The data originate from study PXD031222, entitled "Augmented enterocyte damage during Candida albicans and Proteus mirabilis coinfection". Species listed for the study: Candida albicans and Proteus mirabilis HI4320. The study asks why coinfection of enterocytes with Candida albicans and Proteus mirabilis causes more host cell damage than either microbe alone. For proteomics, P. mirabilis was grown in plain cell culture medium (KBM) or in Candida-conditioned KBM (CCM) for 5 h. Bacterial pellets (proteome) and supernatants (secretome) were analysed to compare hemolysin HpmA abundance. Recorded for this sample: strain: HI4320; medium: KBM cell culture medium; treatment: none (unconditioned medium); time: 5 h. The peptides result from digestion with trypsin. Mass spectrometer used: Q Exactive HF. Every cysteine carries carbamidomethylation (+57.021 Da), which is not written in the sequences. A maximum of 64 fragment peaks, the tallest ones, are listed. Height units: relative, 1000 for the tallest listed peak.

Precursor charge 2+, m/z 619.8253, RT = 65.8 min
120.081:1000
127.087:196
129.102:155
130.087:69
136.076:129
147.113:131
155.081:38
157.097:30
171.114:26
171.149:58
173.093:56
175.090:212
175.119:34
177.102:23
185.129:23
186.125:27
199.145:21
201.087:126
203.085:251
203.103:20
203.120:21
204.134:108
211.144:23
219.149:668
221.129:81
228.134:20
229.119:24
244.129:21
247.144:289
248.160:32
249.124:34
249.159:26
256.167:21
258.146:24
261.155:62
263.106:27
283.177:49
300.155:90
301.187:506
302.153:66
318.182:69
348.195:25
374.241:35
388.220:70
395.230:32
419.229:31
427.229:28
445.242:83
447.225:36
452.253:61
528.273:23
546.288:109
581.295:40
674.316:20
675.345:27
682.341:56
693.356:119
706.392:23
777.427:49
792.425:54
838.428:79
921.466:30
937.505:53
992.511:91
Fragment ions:
| m/z | ion |
|---|---|
| 147.113 | y1 |
| 204.134 | y2 |
| 301.187 | y3 |
| 388.220 | y4 |
| 445.242 | y5 |
| 792.425 | y8 |
| 921.466 | y9 |
| 992.511 | y10 |
| 247.144 | b2 |
| 318.182 | b3 |
| 447.225 | b4 |
| 546.288 | b5 |
| 693.356 | b6 |
| 129.102 | y1-H2O |
| 130.087 | y1-NH3 |
| 186.125 | y2-H2O |
| 283.177 | y3-H2O |
| 427.229 | y5-H2O |
| 675.345 | b6-H2O |
| 219.149 | a2 |
| 419.229 | a4 |
| 127.087 | int. PG-CO |
| 155.081 | int. PG |
| 171.114 | int. VA |
| 173.093 | int. AE-CO |
| 201.087 | int. AE |
| 221.129 | int. FT-CO |
| 229.119 | int. EV |
| 249.124 | int. FT |
| 300.155 | int. VAE |
| 348.195 | int. VFT |
| 120.081 | immonium F |
Candidate: FVAEVFTGSPGK
Confidence in the match: 99%
Monoisotopic mass: 1237.6343 Da
Precursor error: +1.4 ppm
Bond coverage: 10 of 11
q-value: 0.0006
Source protein: ATP synthase subunit beta (atpD, B4F0E7)
Position in protein: 406-417
Organism: Proteus mirabilis
Precursor neutral mass: 1237.636 Da
Specificity: one end was not made by the enzyme
Order taken from the database: F1-V2